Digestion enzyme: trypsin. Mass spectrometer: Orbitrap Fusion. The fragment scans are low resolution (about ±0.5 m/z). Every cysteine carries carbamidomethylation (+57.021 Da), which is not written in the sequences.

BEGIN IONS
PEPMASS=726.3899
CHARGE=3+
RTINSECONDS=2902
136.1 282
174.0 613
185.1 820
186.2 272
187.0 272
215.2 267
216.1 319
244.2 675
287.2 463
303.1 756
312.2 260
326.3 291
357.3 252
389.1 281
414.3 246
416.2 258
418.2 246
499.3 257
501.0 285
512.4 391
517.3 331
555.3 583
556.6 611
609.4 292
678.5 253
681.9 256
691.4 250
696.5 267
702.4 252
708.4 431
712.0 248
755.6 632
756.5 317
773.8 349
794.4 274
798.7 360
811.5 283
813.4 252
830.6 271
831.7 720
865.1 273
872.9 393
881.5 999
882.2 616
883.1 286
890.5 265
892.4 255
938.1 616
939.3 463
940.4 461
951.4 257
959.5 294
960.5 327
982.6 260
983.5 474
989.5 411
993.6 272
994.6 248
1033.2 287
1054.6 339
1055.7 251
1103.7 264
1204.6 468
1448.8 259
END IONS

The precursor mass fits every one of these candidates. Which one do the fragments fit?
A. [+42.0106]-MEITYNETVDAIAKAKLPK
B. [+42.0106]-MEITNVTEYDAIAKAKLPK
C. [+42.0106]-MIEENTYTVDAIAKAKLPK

B, namely [+42.0106]-MEITNVTEYDAIAKAKLPK. The matched b and y ions number 15 for A, 18 for B and 11 for C.

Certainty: 99%
Peak annotations: 244.2 is y2, 357.3 is y3, 556.6 is y5, 755.6 is y7, 1054.6 is y10, 609.4 is y11(2+), 773.8 is y14(2+), 881.5 is y16(2+), 938.1 is y17(2+), 174.0 is b1, 303.1 is b2, 416.2 is b3, 517.3 is b4, 960.5 is b8, 712.0 is b12(2+), 811.5 is b14(2+), 993.6 is y18-18(2+), 499.3 is b4-18, 813.4 is b7-18, 702.4 is a6, 136.1 is Y immonium, 756.5 is y7 13C, 1055.7 is y10 13C